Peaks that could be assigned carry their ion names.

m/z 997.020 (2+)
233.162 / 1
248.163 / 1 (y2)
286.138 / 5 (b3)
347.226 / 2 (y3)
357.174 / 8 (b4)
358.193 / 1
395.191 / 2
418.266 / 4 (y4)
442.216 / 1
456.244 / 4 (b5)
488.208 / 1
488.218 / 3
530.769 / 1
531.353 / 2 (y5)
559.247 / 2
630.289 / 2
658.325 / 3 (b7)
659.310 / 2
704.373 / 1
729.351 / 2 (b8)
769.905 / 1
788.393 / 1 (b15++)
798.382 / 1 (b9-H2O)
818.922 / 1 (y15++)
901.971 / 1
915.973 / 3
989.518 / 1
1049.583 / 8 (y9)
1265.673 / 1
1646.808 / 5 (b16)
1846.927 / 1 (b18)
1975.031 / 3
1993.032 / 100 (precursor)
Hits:
#1 AVDAVMAASQPHHFLAVTK	0.99
Modifications: none | Cleavages seen: 11 of 18 | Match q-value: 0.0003 | Measured neutral mass: 1992.025 Da | Cleavage: one end was not made by the enzyme

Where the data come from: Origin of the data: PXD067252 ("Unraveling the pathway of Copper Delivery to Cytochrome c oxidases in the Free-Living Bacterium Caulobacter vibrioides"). The sample under study is from Caulobacter vibrioides NA1000. Sample conditions: strain: NA1000; material: whole cells. Digest: trypsin. Run on timsTOF Pro.